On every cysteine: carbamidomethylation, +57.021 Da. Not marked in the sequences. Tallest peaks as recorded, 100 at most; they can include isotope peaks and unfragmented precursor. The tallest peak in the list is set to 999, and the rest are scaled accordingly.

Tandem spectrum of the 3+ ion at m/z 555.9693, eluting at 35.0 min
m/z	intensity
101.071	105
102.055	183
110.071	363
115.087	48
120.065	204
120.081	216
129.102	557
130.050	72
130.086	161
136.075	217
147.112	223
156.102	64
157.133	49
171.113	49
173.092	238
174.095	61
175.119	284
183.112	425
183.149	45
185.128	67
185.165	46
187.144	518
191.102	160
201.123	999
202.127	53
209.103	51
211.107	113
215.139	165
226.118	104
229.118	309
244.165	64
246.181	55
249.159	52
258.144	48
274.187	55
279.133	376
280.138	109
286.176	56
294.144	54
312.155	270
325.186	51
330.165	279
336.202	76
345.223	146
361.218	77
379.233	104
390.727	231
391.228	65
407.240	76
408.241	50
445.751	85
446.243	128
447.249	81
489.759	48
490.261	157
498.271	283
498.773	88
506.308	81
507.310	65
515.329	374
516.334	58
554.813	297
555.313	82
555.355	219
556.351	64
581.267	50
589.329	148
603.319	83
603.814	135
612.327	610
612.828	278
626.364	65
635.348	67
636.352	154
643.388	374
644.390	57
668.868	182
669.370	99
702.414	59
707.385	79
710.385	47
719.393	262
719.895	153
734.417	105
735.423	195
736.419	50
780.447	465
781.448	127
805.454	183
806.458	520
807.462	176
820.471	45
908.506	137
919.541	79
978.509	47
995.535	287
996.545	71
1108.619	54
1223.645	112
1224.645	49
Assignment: EVTLDLSQHQGIAVR
Confidence: 99%
Other contenders: none in contention
Precursor mass error: +0.9 ppm | Matched intensity: 56% | Cleavages seen: 12 of 14 | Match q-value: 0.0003 | Residues whose order the peaks leave open: E1-V2, G11-I12
Ions assigned: 101.071 (imm. Q), 102.055 (a1), 110.071 (imm. H), 157.133 (int IA-CO), 171.113 (int GI), 175.119 (y1), 185.128 (int IA), 187.144 (int TL-CO), 201.123 (a2), 202.127 (a2 iso1), 211.107 (b2-H2O), 215.139 (int TL), 229.118 (b2), 274.187 (y2), 312.155 (b3-H2O), 330.165 (b3), 345.223 (y3), 390.727 (y7++), 391.228 (y7++ iso1), 446.243 (y8-NH3++), 489.759 (y9-NH3++), 498.271 (y9++), 498.773 (y9++ iso1), 515.329 (y5), 516.334 (y5 iso1), 603.319 (y11-H2O++), 603.814 (y11-NH3++), 612.327 (y11++), 612.828 (y11++ iso1), 626.364 (y6-NH3), 643.388 (y6), 644.390 (y6 iso1), 668.868 (y12++), 669.370 (y12++ iso1), 710.385 (y13-H2O++), 719.393 (y13++), 719.895 (y13++ iso1), 780.447 (y7), 781.448 (y7 iso1), 908.506 (y8), 978.509 (y9-NH3), 995.535 (y9), 996.545 (y9 iso1), 1108.619 (y10), 1223.645 (y11), 1224.645 (y11 iso1)

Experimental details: Digestion of the proteins employed trypsin. Mass spectrometer used: Q Exactive HF-X.